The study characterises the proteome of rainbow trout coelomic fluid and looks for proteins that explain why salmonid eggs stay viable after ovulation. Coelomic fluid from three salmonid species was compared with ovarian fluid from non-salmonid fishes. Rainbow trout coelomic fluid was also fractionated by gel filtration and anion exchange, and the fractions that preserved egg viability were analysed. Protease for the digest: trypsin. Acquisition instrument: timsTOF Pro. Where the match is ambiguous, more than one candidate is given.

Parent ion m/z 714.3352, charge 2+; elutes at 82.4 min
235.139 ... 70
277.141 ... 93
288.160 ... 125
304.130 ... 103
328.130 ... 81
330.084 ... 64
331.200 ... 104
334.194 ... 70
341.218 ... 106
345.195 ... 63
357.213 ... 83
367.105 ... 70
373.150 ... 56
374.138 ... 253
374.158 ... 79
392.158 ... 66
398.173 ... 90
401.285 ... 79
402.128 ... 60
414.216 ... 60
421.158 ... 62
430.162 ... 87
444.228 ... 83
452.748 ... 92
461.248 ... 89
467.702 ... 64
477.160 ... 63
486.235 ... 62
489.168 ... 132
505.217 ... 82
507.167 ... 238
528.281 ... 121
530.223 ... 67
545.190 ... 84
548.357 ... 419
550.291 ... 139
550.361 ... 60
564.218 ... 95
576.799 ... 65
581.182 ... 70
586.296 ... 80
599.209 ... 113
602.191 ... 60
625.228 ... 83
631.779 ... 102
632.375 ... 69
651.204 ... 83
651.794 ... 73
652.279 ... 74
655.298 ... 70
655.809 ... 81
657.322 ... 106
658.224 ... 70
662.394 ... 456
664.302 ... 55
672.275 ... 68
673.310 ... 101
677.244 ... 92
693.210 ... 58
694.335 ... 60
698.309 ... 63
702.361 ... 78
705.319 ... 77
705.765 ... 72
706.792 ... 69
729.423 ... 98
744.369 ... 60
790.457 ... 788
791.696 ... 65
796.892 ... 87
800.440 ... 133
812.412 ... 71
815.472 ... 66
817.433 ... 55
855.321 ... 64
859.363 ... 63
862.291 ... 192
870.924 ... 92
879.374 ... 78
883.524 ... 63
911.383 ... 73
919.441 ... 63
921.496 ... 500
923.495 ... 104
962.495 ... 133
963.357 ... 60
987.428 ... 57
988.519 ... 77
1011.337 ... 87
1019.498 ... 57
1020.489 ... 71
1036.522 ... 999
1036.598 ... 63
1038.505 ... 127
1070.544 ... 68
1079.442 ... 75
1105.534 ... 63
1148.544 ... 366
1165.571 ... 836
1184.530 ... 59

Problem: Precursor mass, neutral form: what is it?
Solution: Taking the proton mass 1.00728 off the m/z and then multiplying by 2 gives 1426.656 Da.

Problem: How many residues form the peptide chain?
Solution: Residues: 11.

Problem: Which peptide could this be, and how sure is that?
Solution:
1) DFEDMQNFILR (confidence 99%)

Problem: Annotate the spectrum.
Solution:
  401.285 y3
  548.357 y4
  662.394 y5
  790.457 y6
  921.496 y7
  461.248 y7++
  1036.522 y8
  1165.571 y9
  507.167 b4
  452.748 y7-NH3++
  1019.498 y8-NH3
  1148.544 y9-NH3
  374.138 b3-H2O
  489.168 b4-H2O
  862.291 b7-H2O
  705.319 precursor-H2O++

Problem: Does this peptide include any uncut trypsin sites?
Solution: There are none.

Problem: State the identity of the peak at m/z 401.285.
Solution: The identity of the m/z 401.285 peak is y3: the last 3 residues (ILR), charge 1+.

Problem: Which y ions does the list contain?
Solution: y3, y4, y5, y6, y7, y8 and y9.